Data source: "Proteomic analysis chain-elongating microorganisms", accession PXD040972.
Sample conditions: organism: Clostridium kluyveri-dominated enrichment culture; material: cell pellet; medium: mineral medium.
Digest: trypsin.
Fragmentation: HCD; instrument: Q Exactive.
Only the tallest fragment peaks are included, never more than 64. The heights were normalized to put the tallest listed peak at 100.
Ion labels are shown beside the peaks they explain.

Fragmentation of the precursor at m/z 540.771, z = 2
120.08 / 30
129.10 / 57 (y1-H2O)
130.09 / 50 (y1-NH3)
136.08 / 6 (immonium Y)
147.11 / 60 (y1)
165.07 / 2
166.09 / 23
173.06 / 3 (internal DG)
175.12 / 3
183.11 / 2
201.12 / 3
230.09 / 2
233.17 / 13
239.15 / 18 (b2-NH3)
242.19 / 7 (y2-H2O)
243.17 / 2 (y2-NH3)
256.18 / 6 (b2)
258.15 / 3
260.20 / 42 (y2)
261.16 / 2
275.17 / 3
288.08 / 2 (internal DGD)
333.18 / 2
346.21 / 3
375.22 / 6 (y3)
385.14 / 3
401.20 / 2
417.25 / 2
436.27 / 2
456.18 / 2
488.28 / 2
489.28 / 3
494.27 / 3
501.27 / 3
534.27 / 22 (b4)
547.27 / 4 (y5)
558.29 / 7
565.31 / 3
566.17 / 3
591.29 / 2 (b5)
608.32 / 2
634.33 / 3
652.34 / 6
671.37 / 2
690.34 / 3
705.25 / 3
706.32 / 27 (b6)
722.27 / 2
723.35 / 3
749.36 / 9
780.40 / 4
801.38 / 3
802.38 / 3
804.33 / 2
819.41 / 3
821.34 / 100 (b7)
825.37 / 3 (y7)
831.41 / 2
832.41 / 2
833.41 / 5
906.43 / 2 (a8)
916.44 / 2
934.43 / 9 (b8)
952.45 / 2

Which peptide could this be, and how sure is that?
VRYDGDDLK
Probability: 0.99

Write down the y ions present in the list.
y1, y2, y3, y5 and y7.

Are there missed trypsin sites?
Total missed: 1 (after R2).